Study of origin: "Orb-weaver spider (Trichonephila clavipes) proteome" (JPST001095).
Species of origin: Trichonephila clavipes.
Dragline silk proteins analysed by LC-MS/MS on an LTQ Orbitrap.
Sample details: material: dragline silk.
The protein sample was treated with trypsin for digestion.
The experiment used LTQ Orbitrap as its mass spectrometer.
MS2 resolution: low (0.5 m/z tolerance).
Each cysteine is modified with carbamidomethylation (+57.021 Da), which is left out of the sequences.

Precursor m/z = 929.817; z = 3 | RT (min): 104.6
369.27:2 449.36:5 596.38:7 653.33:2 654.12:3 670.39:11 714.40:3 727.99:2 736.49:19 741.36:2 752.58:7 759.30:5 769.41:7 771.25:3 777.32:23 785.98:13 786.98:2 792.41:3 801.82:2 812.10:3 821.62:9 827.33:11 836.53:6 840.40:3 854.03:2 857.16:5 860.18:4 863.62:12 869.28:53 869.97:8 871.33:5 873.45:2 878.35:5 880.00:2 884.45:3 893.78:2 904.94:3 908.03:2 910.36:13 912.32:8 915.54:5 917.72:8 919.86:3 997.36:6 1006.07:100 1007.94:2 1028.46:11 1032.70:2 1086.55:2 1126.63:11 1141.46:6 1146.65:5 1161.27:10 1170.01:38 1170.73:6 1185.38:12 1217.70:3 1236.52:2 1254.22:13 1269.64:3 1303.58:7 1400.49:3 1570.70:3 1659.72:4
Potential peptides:
1. ISGGPSSQITSAVSQAVANVRPGSSPAVY, 0.90
Modified residues: none; Molecular formula: C119H195N35O42; Calculated mass: 2786.4199 Da; Explained intensity: 68%; Protein match: Aciniform spidroin 1A variant 1 (AcSp1A1, A0A8X6WHC4); Observed mass: 2786.429 Da; Cleavage: one end was not made by the enzyme; Residues whose order the peaks leave open: I1-Q8, T10-A12, S14-Q15, N19-R21, P22-S24, P26-A27
Annotation: y4 449.36, b8 714.40, b16++ 736.49, y8-H2O 759.30, y8 777.32, b17++ 785.98, y16++ 801.82, b18++ 821.62, b9 827.33, b19-H2O++ 869.28, b10-H2O 910.36, b21++ 1006.07, y21-H2O++ 1028.46, b12 1086.55, b24++ 1126.63, y11 1146.65, b25-H2O++ 1161.27, b25++ 1170.01, b13 1185.38, y12 1217.70, b27++ 1254.22, b28++ 1303.58, b15 1400.49, b17 1570.70